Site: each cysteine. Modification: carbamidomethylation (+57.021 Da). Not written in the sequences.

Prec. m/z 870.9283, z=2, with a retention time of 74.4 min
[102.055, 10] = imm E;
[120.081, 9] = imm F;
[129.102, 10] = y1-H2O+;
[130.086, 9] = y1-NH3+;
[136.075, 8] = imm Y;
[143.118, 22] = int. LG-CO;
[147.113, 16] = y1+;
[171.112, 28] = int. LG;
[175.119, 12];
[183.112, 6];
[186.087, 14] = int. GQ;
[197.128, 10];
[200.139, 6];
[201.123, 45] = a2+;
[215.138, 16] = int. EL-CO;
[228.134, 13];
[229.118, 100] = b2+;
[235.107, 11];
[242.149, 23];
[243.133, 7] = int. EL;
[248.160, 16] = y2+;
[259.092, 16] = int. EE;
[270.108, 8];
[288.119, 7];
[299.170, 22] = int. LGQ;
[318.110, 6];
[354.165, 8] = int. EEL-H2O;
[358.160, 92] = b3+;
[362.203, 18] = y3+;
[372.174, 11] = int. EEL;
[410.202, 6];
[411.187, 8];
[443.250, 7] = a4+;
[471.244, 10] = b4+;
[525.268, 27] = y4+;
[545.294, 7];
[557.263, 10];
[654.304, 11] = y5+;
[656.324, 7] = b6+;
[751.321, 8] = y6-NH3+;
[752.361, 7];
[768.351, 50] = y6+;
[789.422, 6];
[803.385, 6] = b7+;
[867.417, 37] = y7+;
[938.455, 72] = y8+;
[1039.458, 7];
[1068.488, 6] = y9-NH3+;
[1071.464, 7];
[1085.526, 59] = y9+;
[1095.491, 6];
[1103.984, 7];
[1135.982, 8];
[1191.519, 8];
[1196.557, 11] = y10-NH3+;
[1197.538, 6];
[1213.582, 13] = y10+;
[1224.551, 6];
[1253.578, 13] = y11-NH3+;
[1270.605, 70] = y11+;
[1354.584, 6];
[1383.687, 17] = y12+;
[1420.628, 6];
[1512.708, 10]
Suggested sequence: VEELGQFAVNEYNTK 0.99
Modified residues: none
Chemical formula: C77H117N19O27
Precursor mass error: +3.1 ppm
Share of listed intensity explained: 80%
Bond coverage: 13 of 14
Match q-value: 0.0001
Protein's organism: Marchantia polymorpha
Measured neutral mass: 1739.842 Da

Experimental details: Organism of origin: Marchantia polymorpha. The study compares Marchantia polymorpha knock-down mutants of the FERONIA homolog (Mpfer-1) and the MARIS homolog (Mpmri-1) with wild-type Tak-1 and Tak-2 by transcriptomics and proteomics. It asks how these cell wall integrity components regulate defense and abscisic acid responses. The peptides result from digestion with trypsin. Fragmentation was carried out by HCD, with Q Exactive Plus as the instrument.